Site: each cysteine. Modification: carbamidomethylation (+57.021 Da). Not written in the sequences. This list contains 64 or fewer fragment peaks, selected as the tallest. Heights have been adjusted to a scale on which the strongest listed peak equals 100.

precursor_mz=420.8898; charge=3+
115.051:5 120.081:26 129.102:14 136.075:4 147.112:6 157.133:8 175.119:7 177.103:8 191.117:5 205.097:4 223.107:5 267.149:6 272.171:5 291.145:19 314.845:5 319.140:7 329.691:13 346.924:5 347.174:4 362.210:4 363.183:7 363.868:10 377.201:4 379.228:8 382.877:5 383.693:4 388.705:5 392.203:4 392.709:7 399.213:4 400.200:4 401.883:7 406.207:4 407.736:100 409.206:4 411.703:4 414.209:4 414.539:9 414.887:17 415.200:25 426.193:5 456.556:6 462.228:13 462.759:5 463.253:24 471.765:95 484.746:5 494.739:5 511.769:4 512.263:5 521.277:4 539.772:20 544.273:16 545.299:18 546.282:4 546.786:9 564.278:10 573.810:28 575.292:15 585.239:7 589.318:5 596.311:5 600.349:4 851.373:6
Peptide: GGGFQGVGNGVRR - confident, 99%
Mods: none; Calculated monoisotopic mass: 1259.6483 Da; Error: -0.6 ppm; Intensity explained: 56%; Measured neutral mass: 1259.648 Da; Residues the ladder does not order: G8-R12
Peak labels: b2+ = 115.051, F immonium = 120.081, y1+ = 175.119, internal GF-CO = 177.103, internal GF = 205.097, a4+ = 291.145, b4+ = 319.140, y6++ = 329.691, y10+++ = 363.868, y7++ = 379.228, y11+++ = 382.877, y12+++ = 401.883, y8++ = 407.736, p-H2O+++ = 414.887, y9-NH3++ = 463.253, y9++ = 471.765, y10++ = 545.299, y11++ = 573.810

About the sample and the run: Recorded for this sample: run type: standard. The method of fragmentation was HCD. Origin: chemical peptide synthesis.